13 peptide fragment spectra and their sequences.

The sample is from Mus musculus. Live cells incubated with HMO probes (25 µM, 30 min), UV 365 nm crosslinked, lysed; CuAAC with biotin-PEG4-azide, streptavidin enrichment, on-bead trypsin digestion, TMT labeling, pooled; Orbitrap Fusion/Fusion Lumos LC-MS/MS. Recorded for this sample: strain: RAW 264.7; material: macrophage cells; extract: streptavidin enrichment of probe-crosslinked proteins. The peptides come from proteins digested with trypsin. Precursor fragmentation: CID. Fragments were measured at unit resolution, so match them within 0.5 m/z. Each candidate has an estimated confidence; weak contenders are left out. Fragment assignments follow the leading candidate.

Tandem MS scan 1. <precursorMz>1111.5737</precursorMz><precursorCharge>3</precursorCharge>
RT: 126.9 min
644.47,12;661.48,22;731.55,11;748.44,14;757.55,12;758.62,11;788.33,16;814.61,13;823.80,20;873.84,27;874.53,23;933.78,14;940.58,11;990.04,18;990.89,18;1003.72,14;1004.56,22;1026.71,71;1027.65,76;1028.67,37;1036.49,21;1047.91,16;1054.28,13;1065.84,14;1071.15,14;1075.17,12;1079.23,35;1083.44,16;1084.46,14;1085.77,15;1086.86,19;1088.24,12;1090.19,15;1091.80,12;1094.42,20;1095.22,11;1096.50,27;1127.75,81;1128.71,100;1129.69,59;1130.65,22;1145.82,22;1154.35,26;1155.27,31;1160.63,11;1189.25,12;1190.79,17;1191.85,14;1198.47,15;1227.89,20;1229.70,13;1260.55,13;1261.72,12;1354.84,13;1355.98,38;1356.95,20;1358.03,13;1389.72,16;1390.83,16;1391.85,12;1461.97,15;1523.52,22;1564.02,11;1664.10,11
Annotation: 644.47 (y5), 757.55 (y6), 1026.71 (y9), 1127.75 (y10), 1354.84 (y12), 1036.49 (y19 2+), 1523.52 (y30 2+), 661.48 (b5), 748.44 (b6), 1003.72 (b9), 1260.55 (b12), 1389.72 (b13), 1027.65 (y19-H2O 2+), 1261.72 (b12 13C), 1390.83 (b13 13C)
Sequence: [+229.1629]-GSASESPSASVAEATTTDVQVTPTALLQLDR with an M+1 precursor, 0.90

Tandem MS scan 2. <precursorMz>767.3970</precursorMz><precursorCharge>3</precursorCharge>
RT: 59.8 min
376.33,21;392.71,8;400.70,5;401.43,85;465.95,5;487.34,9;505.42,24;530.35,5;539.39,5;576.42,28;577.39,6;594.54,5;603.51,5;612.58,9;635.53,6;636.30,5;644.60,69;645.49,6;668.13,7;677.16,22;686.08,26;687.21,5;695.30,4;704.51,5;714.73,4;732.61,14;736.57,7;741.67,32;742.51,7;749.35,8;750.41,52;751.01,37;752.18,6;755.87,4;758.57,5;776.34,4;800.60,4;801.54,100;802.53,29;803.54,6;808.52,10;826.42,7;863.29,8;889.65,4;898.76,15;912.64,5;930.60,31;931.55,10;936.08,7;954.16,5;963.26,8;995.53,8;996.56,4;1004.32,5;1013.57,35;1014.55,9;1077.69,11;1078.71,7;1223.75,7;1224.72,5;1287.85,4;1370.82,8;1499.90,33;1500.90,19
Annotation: 376.33 (y1), 505.42 (y2), 576.42 (y3), 704.51 (y4), 801.54 (y5), 401.43 (y5 2+), 930.60 (y6), 465.95 (y6 2+), 1077.69 (y7), 1287.85 (y9), 644.60 (y9 2+), 1013.57 (b11), 1223.75 (b13), 612.58 (b13 2+), 1370.82 (b14), 686.08 (b14 2+), 1499.90 (b15), 750.41 (b15 2+), 898.76 (b18 2+), 963.26 (b19 2+), 487.34 (y2-H2O), 912.64 (y6-H2O), 732.61 (y19-H2O 3+), 995.53 (b11-H2O), 603.51 (b13-H2O 2+), 677.16 (b14-H2O 2+), 741.67 (b15-H2O 2+), 889.65 (b18-H2O 2+), 954.16 (b19-H2O 2+), 577.39 (y3 13C), 802.53 (y5 13C), 931.55 (y6 13C), 1014.55 (b11 13C), 1078.71 (y7 13C), 1224.72 (b13 13C), 1500.90 (b15 13C)
Sequence: SAHGTLGSSSQPLFEPQAEK[+229.1629], 0.90

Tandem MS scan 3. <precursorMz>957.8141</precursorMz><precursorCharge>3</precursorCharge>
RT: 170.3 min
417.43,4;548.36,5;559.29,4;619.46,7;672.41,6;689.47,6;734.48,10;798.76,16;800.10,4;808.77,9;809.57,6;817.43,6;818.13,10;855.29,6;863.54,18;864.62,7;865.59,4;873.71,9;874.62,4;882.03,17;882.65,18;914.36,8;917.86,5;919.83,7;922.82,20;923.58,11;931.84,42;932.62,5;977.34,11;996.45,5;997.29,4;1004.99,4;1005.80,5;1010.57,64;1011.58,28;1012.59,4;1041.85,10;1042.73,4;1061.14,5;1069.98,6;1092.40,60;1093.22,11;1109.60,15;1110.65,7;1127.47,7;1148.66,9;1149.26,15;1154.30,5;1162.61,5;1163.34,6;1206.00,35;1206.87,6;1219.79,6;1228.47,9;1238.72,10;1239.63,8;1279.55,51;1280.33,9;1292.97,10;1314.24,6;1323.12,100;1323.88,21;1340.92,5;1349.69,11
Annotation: 417.43 (y3), 548.36 (y4), 619.46 (y5), 734.48 (y6), 863.54 (y7), 1010.57 (y8), 1109.60 (y9), 1238.72 (y10), 798.76 (y11 2+), 855.29 (y12 2+), 977.34 (y14 2+), 1041.85 (y15 2+), 1092.40 (y16 2+), 1148.66 (y17 2+), 1206.00 (y18 2+), 1279.55 (y19 2+), 1323.12 (y20 2+), 689.47 (b6), 882.03 (b13 2+), 931.84 (b14 2+), 1162.61 (b18 2+), 1228.47 (b19 2+), 1292.97 (b20 2+), 559.29 (b5-NH3), 672.41 (b6-NH3), 808.77 (b12-H2O 2+), 922.82 (b14-H2O 2+), 864.62 (y7 13C), 1011.58 (y8 13C), 1110.65 (y9 13C), 1239.63 (y10 13C)
Sequence: NLSFNITEDELK[+229.1629]EVFEDAMEIR, 0.99

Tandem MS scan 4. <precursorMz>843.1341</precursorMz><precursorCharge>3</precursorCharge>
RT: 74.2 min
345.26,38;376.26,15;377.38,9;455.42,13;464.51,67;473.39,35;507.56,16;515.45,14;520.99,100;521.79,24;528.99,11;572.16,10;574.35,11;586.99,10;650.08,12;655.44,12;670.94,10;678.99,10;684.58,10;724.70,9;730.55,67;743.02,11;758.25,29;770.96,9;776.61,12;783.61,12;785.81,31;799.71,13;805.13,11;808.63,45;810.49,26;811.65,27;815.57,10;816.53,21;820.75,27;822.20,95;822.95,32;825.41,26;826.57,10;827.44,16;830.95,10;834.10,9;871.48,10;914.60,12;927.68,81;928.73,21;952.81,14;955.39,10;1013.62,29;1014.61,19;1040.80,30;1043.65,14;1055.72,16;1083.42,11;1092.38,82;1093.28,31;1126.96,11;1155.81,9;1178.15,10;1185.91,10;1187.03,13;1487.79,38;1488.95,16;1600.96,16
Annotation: 376.26 (y1), 473.39 (y2), 927.68 (y4), 464.51 (y4 2+), 1040.80 (y5), 520.99 (y5 2+), 1155.81 (y6), 743.02 (y9 2+), 1092.38 (y16 2+), 345.26 (b1), 515.45 (b3), 730.55 (b5), 827.44 (b6), 914.60 (b7), 1043.65 (b8), 586.99 (b9 2+), 1487.79 (b12), 1600.96 (b13), 455.42 (y2-H2O), 810.49 (b6-NH3), 928.73 (y4 13C), 1488.95 (b12 13C)
Sequence: [+229.1629]-N[+0.9840]GLSQPSEEEADIPK[+229.1629]PK[+229.1629], 0.98

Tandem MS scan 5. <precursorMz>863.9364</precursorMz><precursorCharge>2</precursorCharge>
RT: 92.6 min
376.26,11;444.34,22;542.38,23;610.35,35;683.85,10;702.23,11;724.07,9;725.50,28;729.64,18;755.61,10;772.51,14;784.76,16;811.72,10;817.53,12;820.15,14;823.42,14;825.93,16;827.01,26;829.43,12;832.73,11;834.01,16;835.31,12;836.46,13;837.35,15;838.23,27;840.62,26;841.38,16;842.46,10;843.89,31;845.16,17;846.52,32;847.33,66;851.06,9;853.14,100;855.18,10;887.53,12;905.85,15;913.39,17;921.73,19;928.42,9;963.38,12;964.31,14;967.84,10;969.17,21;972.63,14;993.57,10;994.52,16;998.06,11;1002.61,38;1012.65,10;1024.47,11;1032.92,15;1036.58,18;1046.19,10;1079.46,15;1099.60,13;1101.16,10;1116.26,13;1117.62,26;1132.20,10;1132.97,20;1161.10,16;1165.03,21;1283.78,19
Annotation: 376.26 (y1), 610.35 (y3), 725.50 (y4), 840.62 (y5), 1283.78 (y8), 444.34 (b2), 887.53 (b5), 1002.61 (b6), 1117.62 (b7), 1099.60 (b7-H2O), 855.18 (prec-H2O 2+)
Sequence: [+229.1629]-VDWQEN[+0.9840]DFSK[+229.1629], 0.99

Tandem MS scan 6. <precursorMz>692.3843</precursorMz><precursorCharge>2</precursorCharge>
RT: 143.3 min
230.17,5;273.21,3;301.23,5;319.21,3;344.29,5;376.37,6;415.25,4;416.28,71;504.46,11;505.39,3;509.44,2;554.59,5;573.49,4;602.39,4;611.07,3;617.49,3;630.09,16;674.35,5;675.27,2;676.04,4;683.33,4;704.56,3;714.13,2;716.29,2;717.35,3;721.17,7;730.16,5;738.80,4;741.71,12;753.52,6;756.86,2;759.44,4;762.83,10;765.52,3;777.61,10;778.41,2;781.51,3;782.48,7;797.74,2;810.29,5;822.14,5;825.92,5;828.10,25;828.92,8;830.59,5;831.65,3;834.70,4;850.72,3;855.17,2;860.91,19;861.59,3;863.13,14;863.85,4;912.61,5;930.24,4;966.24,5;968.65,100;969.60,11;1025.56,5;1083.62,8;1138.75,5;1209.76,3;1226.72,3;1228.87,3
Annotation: 782.48 (y6), 968.65 (y7), 1083.62 (y8), 301.23 (b1), 416.28 (b2), 912.61 (b5), 1025.56 (b6), 1138.75 (b7), 1209.76 (b8), 273.21 (a1), 969.60 (y7 13C)
Sequence: [+229.1629]-AN[+0.9840]WYFLLAR, 0.98

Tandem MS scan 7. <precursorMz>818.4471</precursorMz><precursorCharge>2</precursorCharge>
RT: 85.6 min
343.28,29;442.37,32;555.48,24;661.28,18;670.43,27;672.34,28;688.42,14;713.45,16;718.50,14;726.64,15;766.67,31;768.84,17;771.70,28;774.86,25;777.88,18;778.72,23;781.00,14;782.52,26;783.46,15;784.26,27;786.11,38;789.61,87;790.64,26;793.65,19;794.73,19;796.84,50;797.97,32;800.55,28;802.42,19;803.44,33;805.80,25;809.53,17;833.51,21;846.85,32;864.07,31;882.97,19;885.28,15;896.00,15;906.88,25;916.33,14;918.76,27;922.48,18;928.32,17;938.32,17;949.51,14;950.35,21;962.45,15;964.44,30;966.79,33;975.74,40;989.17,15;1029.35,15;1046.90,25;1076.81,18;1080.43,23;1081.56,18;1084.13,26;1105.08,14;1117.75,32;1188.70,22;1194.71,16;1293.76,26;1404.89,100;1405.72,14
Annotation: 661.28 (y7), 918.76 (y9), 1194.71 (y11), 1293.76 (y12), 343.28 (b1), 442.37 (b2), 555.48 (b3), 718.50 (b4), 846.85 (b5), 975.74 (b6), 1046.90 (b7), 1117.75 (b8), 1188.70 (b9), 1404.89 (b11), 809.53 (prec-H2O 2+), 1405.72 (b11 13C)
Sequence: [+229.1629]-LVLYQEAAATN[+0.9840]GR, 0.98

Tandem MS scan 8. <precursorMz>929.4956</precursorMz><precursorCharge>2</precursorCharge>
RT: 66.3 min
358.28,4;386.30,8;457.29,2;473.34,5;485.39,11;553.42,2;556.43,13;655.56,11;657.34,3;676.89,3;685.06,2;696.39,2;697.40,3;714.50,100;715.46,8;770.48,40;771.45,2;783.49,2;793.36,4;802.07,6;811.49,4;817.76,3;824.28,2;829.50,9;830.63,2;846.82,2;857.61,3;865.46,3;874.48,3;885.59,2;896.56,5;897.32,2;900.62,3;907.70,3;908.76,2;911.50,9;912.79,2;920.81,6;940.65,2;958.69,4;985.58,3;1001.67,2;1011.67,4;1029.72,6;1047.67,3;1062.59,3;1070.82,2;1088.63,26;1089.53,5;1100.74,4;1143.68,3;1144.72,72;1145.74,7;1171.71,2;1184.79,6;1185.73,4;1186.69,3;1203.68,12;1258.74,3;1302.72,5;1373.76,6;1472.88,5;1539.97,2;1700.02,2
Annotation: 657.34 (y7), 714.50 (y8), 829.50 (y9), 900.62 (y10), 1088.63 (y12), 1203.68 (y13), 1302.72 (y14), 1373.76 (y15), 1472.88 (y16), 386.30 (b2), 485.39 (b3), 556.43 (b4), 655.56 (b5), 770.48 (b6), 857.61 (b7), 958.69 (b8), 1029.72 (b9), 1144.72 (b10), 1258.74 (b12), 1539.97 (b15), 697.40 (y8-NH3), 811.49 (y9-H2O), 940.65 (b8-H2O), 1011.67 (b9-H2O), 1184.79 (b11-NH3), 358.28 (a2), 920.81 (prec-H2O 2+), 715.46 (y8 13C), 771.45 (b6 13C), 830.63 (y9 13C), 1089.53 (y12 13C), 1145.74 (b10 13C)
Sequence: [+229.1629]-GVVAVDSTAN[+0.9840]GGPALGSR, 0.99

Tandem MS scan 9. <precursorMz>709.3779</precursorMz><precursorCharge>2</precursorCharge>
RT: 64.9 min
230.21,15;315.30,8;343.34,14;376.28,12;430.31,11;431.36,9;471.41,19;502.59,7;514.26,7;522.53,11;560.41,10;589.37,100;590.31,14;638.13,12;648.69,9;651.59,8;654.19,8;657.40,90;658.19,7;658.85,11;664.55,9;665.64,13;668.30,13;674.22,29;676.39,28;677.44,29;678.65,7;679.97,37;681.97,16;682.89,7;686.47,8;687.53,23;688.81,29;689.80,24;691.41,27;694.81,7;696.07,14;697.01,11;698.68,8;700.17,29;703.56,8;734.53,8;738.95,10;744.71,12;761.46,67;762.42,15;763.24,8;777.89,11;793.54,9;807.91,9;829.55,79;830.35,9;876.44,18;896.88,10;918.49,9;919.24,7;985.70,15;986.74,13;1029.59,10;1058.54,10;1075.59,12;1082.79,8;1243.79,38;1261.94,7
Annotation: 589.37 (y5), 761.46 (y7), 876.44 (y8), 1075.59 (y10), 343.34 (b1), 471.41 (b2), 657.40 (b4), 829.55 (b6), 1029.59 (b8), 1243.79 (b10), 1058.54 (y10-NH3), 315.30 (a1), 686.47 (y6-H2O or a5), 590.31 (y5 13C), 762.42 (y7 13C), 830.35 (b6 13C)
Sequence: [+229.1629]-LQAN[+0.9840]GDSLVDR, 0.99

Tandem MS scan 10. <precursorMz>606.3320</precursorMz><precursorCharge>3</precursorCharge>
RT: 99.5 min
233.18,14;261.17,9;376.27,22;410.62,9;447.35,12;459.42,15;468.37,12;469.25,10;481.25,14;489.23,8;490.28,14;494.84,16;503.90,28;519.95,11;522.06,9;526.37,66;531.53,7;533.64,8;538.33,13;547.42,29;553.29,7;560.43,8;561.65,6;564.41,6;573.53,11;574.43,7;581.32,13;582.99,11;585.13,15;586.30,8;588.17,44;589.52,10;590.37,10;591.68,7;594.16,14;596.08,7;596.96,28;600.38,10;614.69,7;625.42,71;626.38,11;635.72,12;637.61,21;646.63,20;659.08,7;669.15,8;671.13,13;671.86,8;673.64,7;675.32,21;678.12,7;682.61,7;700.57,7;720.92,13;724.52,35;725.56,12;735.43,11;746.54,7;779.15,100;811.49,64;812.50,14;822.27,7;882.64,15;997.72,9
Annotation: 526.37 (y4), 625.42 (y5), 724.52 (y6), 811.49 (y7), 882.64 (y8), 997.72 (y9), 678.12 (y10 2+), 735.43 (y11 2+), 779.15 (y12 2+), 519.95 (y12 3+), 261.17 (b2), 468.37 (b6 2+), 503.90 (b7 2+), 547.42 (b8 2+), 596.96 (b9 2+), 646.63 (b10 2+), 822.27 (b13 2+), 669.15 (y10-H2O 2+), 494.84 (b7-H2O 2+), 538.33 (b8-H2O 2+), 588.17 (b9-H2O 2+), 637.61 (b10-H2O 2+), 233.18 (a2), 600.38 (prec-H2O 3+), 626.38 (y5 13C), 725.56 (y6 13C), 812.50 (y7 13C)
Sequence: FISDK[+229.1629]DASVVGFFR, 0.99

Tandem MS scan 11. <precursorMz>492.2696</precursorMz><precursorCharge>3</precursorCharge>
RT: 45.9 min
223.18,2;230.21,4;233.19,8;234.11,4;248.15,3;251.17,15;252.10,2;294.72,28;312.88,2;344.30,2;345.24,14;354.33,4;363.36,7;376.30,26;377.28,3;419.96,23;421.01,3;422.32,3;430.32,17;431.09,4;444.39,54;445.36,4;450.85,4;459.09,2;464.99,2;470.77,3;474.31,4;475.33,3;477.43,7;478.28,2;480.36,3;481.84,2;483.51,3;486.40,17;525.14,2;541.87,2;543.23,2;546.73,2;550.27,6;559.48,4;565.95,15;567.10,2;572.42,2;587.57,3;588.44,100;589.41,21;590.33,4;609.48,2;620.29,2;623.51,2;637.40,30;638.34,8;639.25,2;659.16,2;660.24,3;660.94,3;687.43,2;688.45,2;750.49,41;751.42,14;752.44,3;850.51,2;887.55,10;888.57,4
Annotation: 376.30 (y1), 588.44 (y3), 294.72 (y3 2+), 363.36 (y4 2+), 419.96 (y5 2+), 565.95 (y7 2+), 345.24 (b1), 637.40 (b3), 750.49 (b4), 887.55 (b5), 444.39 (b5 2+), 474.31 (y2-NH3), 480.36 (a2), 609.48 (a3), 486.40 (prec-H2O 3+), 377.28 (y1 13C), 589.41 (y3 13C), 638.34 (b3 13C), 751.42 (b4 13C), 888.57 (b5 13C)
Sequence: [+229.1629]-N[+0.9840]YELHPDK[+229.1629], 0.98

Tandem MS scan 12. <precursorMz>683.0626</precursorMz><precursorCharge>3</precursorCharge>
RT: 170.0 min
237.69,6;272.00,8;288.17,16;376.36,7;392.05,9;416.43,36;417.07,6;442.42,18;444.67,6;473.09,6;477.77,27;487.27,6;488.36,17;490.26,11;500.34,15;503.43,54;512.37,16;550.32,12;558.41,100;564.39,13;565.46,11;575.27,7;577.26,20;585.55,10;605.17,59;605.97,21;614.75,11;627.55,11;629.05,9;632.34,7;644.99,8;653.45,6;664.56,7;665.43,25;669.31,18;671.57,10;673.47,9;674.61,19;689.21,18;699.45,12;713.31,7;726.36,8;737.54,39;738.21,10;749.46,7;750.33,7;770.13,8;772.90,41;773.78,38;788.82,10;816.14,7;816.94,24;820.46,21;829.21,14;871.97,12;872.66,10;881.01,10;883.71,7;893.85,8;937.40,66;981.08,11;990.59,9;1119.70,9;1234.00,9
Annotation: 288.17 (y2), 416.43 (y3), 503.43 (y4), 673.47 (y6), 820.46 (y7), 473.09 (b2), 699.45 (b4), 883.71 (b6), 614.75 (b10 2+), 737.54 (b12 2+), 772.90 (b13 2+), 816.94 (b14 2+), 937.40 (b16 2+), 512.37 (b8-H2O 2+), 558.41 (a3)
Sequence: [+229.1629]-N[+0.9840]QLLAIASSVFVASQLR, 0.90 / [+229.1629]-NQ[+0.9840]LLAIASSVFVASQLR, 0.10

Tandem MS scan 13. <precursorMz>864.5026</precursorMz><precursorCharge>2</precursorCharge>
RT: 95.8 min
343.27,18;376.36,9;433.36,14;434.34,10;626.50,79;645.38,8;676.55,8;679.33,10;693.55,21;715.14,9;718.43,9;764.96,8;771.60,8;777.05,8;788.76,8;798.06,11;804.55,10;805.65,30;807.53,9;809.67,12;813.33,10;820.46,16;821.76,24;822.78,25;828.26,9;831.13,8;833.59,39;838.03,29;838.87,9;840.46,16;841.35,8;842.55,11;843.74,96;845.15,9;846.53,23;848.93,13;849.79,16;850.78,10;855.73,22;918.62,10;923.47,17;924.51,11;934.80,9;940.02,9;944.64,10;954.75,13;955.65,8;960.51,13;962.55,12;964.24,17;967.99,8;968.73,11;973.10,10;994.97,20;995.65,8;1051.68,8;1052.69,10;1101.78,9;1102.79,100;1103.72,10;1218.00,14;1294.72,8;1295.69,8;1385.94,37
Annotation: 376.36 (y1), 805.65 (y5), 918.62 (y6), 1102.79 (y8), 1218.00 (y9), 1385.94 (y11), 693.55 (y11 2+), 343.27 (b1), 626.50 (b4), 788.76 (y5-NH3), 855.73 (prec-H2O 2+), 1103.72 (y8 13C)
Sequence: [+229.1629]-LPAN[+0.9840]ALLGEENK[+229.1629], 0.95